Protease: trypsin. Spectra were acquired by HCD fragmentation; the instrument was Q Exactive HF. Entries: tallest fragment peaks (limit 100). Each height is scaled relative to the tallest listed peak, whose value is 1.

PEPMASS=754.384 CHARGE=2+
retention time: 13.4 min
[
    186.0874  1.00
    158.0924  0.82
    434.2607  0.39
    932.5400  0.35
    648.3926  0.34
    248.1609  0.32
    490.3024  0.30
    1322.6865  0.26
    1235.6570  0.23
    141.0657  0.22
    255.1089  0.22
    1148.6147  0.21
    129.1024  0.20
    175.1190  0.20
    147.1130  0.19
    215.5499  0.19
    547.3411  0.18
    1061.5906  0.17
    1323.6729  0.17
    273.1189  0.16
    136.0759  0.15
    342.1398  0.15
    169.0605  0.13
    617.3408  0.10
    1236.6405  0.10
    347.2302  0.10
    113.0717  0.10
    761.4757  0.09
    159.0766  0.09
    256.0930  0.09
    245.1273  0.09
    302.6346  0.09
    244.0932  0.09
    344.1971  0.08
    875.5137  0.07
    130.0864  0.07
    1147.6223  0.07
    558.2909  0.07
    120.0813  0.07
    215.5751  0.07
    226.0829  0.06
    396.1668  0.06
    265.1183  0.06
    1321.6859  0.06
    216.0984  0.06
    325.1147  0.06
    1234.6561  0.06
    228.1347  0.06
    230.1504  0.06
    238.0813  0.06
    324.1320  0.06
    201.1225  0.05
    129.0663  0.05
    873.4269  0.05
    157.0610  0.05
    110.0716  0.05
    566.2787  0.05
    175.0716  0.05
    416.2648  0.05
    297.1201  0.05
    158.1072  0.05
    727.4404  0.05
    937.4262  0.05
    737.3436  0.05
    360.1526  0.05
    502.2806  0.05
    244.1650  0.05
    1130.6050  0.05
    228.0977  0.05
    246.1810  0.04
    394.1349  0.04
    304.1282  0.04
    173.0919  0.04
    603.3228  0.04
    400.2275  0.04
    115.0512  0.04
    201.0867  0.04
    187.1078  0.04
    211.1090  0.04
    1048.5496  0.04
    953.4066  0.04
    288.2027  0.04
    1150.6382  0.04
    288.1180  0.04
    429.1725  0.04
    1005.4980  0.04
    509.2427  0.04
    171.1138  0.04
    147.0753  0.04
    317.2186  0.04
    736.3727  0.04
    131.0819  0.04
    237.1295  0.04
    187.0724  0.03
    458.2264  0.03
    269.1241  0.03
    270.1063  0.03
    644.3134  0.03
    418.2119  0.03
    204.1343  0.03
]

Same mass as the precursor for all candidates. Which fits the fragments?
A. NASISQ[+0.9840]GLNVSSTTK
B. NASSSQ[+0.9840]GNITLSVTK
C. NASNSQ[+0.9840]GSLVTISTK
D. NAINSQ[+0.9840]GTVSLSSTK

Answer B: NASSSQ[+0.9840]GNITLSVTK.

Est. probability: 0.99
Peak labels:
147.1130  y1
248.1609  y2
347.2302  y3
434.2607  y4
547.3411  y5
648.3926  y6
761.4757  y7
875.5137  y8
932.5400  y9
1061.5906  y10
1148.6147  y11
1235.6570  y12
1322.6865  y13
186.0874  b2
273.1189  b3
360.1526  b4
129.1024  y1-18
130.0864  y1-17
230.1504  y2-18
1130.6050  y11-18
169.0605  b2-17
255.1089  b3-18
256.0930  b3-17
342.1398  b4-18
429.1725  b5-18
158.0924  a2
245.1273  a3
131.0819  int. AS-28
141.0657  int. AS-18
147.0753  int. SS-28
157.0610  int. SS-18
159.0766  int. AS
175.0716  int. SS
187.0724  int. Q[+0.9840]G
187.1078  int. SV
201.1225  int. LS
228.1347  int. NI